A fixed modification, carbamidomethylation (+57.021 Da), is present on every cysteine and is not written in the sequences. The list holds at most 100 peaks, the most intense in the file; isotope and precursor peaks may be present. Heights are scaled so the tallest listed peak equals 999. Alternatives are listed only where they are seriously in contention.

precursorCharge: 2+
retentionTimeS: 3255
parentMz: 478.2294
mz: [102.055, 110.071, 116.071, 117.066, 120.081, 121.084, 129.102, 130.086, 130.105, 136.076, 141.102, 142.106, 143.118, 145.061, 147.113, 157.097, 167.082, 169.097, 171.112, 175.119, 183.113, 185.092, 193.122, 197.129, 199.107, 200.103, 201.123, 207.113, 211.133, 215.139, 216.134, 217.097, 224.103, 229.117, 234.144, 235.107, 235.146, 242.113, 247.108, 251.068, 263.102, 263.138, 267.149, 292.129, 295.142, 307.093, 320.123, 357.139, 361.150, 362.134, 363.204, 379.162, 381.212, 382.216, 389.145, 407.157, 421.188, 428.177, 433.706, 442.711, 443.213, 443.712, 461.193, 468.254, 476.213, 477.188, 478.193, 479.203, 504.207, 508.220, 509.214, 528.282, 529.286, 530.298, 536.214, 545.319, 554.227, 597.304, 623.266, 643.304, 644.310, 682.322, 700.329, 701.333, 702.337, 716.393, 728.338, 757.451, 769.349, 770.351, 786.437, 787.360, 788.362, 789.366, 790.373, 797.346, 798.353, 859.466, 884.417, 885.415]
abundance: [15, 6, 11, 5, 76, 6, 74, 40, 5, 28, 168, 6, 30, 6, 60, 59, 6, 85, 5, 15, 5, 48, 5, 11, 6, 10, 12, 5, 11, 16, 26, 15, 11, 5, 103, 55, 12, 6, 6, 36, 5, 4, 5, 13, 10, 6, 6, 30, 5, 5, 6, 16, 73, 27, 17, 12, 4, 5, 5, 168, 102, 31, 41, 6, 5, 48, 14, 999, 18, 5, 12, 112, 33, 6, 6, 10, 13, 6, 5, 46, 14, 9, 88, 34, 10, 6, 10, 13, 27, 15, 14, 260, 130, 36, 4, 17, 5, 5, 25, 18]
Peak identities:
ion	m/z
y1	147.11
y2	234.14
y3	381.21
y4	528.28
y5	643.30
y6	700.33
y7	787.36
y8	884.42
y8^2	442.71
b2	169.10
b5	428.18
y1-H2O	129.10
y1-NH3	130.09
y2-H2O	216.13
y3-H2O	363.20
y6-H2O	682.32
y7-H2O	769.35
y8-H2O^2	433.71
b4-H2O	295.14
a2	141.10
internal-SG-CO	117.07
internal-SG	145.06
internal-PS-CO	157.10
internal-PS-H2O	167.08
internal-PS	185.09
internal-FS-CO	207.11
internal-FS-H2O	217.10
internal-PSG-H2O	224.10
internal-FS	235.11
internal-PSG	242.11
internal-N[Deamidated]F	263.10
internal-GN[Deamidated]F	320.12
internal-PSGN[Deamidated]	357.14
internal-SGN[Deamidated]F	407.16
internal-PSGN[Deamidated]F	504.21
Imm-F	120.08
Imm-F M+1	121.08
y1-H2O M+1	130.11
a2 M+1	142.11
y2 M+1	235.15
y3 M+1	382.22
y8^2 M+1	443.21
y8^2 M+2	443.71
y4 M+1	529.29
y5 M+1	644.31
y6 M+1	701.33
y6 M+2	702.34
y7-H2O M+1	770.35
y7 M+1	788.36
y7 M+2	789.37
y7 M+3	790.37
y8 M+1	885.42
Ranking:
1. APSGN[Deamidated]FFSK	almost certain, 99%
PTMs: deamidation on N5
Chemical formula: C44H62N10O14
Monoisotopic mass: 954.4447 Da
Precursor mass error: -0.5 ppm
Explained intensity: 59%
Bonds covered: 8 of 8
Protein match: Antifreeze protein (D9Q98_007846, A0A9D4THN4)

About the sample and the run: Organism of origin: Chlorella vulgaris. The sample: material: whole cells; treatment: spark discharge; extract: pellet; time: directly processed. Peptides were generated by digestion with trypsin. Setup: Q Exactive, HCD.